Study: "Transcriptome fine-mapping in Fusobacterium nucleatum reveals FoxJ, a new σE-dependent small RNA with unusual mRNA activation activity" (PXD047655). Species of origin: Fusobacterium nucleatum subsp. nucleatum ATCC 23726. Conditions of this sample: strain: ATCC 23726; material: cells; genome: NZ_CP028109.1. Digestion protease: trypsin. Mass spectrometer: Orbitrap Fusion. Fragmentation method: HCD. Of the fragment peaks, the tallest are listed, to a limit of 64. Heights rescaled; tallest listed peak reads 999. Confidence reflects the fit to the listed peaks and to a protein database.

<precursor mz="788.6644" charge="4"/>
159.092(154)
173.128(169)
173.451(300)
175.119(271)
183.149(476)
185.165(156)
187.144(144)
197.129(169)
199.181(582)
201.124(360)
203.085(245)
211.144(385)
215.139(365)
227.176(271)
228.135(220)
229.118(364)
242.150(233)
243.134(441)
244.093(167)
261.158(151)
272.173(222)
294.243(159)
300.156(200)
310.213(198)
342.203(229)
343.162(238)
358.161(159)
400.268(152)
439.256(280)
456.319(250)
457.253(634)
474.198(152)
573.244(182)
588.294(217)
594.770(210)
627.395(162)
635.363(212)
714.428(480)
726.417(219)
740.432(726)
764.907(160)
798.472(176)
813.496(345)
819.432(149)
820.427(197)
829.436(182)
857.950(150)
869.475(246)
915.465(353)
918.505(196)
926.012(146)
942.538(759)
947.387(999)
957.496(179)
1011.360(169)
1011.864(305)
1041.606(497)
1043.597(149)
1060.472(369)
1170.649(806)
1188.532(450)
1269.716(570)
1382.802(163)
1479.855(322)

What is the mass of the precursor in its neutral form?
The calculation (m/z − 1.00728) × 4 returns 3150.628 Da.

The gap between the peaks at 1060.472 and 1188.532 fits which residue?
Observed difference: 128.060. Matching residue: glutamine (Q). Residue mass: 128.059.

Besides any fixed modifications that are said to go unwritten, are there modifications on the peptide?
None.

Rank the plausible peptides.
1. NSSHFGTTDLQLIEEPIVEVEVSAGVKPR | almost certain, 99%

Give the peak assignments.
175.119 y1
272.173 y2
400.268 y3
627.395 y6
714.428 y7
813.496 y8
942.538 y9
1041.606 y10
1170.649 y11
1269.716 y12
635.363 y12(2+)
1382.802 y13
1479.855 y14
740.432 y14(2+)
869.475 y16(2+)
926.012 y17(2+)
573.244 b5
947.387 b9
474.198 b9(2+)
1060.472 b10
1188.532 b11
594.770 b11(2+)
183.149 int. PI-CO
199.181 int. LI-CO
201.124 int. DL-CO
211.144 int. PI
215.139 int. IE-CO
227.176 int. LI
228.135 int. AGV
229.118 int. DL
242.150 int. LQ
243.134 int. IE
310.213 int. PIV
342.203 int. IVE
358.161 int. EVE
439.256 int. EPIV

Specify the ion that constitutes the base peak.
Ion: b9. m/z: 947.387. Corresponds to the first 9 residues (NSSHFGTTD), charge 1+.

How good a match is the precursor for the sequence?
The m/z should be 788.6622 in theory, so the error is +2.8 ppm.